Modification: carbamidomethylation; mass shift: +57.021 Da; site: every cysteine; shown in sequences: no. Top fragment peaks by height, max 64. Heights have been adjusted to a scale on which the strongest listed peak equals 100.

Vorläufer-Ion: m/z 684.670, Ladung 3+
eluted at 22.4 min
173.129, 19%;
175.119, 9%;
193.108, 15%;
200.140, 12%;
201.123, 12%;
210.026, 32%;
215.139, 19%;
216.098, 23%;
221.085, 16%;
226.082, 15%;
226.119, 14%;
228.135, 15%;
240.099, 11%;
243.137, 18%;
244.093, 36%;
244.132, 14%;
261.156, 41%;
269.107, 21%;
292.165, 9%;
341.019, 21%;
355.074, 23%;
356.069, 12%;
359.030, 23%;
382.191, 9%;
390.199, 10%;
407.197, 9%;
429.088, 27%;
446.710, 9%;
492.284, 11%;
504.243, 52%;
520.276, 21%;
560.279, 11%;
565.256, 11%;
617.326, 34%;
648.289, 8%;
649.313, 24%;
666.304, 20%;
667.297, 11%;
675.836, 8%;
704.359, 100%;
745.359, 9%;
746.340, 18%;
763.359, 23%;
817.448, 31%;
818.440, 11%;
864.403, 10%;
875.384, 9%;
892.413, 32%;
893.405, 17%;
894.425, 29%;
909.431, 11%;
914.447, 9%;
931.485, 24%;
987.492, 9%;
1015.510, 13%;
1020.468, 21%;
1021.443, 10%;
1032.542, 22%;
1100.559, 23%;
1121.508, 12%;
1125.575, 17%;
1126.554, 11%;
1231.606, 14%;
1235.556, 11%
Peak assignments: 173.129 int LS-CO | 200.140 int NL-CO | 201.123 int LS | 215.139 int IE-CO | 216.098 int TN | 226.082 int EN-H2O | 228.135 int NL | 243.137 int IE | 244.093 int EN | 244.132 y2-NH3 | 261.156 y2 | 292.165 b2 | 382.191 b6^2 | 390.199 y3 | 407.197 b3 | 446.710 b7^2 | 492.284 a4 | 504.243 y4 | 520.276 b4 | 617.326 y5 | 649.313 b5 | 666.304 b11-NH3^2 | 704.359 y6 | 745.359 b6-H2O | 746.340 b6-NH3 | 763.359 b6 | 817.448 y7 | 875.384 b7-NH3 | 892.413 b7 | 914.447 y8-NH3 | 931.485 y8 | 1015.510 y9-NH3 | 1020.468 b8 | 1032.542 y9 | 1121.508 b9 | 1235.556 b10
Possible peptides:
* KYDIENEQTNLSINENK: high, 99%
Modifications: none
Elemental formula: C86H138N24O34
Theoretical neutral mass: 2050.9807 Da
Explained intensity: 64%
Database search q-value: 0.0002
Precursor neutral mass: 2050.988 Da

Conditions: Peptides were produced with trypsin as the protease. Fragmented using HCD.